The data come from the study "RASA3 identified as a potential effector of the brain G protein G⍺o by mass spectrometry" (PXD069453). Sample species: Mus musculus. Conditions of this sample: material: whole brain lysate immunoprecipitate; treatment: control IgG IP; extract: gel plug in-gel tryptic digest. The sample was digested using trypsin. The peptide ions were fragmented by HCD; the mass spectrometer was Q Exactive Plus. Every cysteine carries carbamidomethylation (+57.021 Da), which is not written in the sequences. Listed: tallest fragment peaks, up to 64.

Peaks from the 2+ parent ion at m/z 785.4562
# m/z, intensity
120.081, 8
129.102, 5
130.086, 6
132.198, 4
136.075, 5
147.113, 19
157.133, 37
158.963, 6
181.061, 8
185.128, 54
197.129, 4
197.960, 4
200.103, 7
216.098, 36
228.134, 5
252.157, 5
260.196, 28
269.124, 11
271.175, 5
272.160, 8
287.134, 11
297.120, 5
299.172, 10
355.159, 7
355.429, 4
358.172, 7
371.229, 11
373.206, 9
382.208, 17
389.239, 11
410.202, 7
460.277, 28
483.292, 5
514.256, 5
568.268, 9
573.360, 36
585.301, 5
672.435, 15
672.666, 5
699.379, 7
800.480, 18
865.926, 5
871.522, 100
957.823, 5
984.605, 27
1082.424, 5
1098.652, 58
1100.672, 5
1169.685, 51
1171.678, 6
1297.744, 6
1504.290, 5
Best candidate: LASQANIAQVLAELK picked at isotope +1, probability 0.90
Modifications: none | Chemical formula: C69H121N19O22 | Calculated monoisotopic mass: 1567.8934 Da | Explained intensity: 82% | Backbone bonds with an ion: 13 of 14 | Precursor neutral mass: 1568.898 Da (M+1 peak)
Identified fragments:
m/z 129.102: y1-H2O
m/z 130.086: y1-NH3
m/z 147.113: y1
m/z 157.133: a2
m/z 185.128: b2
m/z 200.103: internal QA
m/z 216.098: internal SQ
m/z 228.134: internal NI
m/z 260.196: y2
m/z 269.124: internal ASQ-H2O
m/z 272.160: b3
m/z 287.134: internal ASQ
m/z 299.172: internal ANI
m/z 358.172: internal ASQA
m/z 371.229: y3-H2O
m/z 382.208: b4-H2O
m/z 389.239: y3
m/z 460.277: y4
m/z 568.268: b6-NH3
m/z 573.360: y5
m/z 585.301: b6
m/z 672.435: y6
m/z 800.480: y7
m/z 871.522: y8
m/z 984.605: y9
m/z 1098.652: y10
m/z 1169.685: y11
m/z 1297.744: y12